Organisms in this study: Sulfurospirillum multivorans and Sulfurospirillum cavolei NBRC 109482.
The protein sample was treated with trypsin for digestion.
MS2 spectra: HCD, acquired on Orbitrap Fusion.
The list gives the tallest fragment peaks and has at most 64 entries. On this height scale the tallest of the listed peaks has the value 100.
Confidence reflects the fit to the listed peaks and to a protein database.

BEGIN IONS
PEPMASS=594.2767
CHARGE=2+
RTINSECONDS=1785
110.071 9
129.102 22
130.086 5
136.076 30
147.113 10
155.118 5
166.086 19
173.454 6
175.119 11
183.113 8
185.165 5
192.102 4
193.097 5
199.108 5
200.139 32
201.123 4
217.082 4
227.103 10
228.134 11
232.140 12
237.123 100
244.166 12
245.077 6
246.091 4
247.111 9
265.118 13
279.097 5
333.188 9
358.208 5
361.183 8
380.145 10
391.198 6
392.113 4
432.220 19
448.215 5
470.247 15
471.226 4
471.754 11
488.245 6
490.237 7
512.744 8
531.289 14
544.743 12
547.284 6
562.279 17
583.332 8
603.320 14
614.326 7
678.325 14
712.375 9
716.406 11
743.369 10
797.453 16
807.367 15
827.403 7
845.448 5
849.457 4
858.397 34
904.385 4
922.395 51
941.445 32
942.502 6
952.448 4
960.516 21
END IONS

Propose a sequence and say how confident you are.
* VM(ox)NDEIHSAR - 0.99

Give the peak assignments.
m/z 110.071: immonium H
m/z 175.119: y1
m/z 183.113: b2-CH4SO
m/z 247.111: b2
m/z 333.188: y3
m/z 470.247: y4
m/z 471.226: y8^2+
m/z 512.744: y9-CH4SO^2+
m/z 544.743: y9^2+
m/z 562.279: parent-CH4SO^2+
m/z 583.332: y5
m/z 712.375: y6
m/z 827.403: y7
m/z 941.445: y8

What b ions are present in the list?
b2.

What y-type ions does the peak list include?
y1, y3, y4, y5, y6, y7, y8 and y9.

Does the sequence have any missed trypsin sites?
Zero.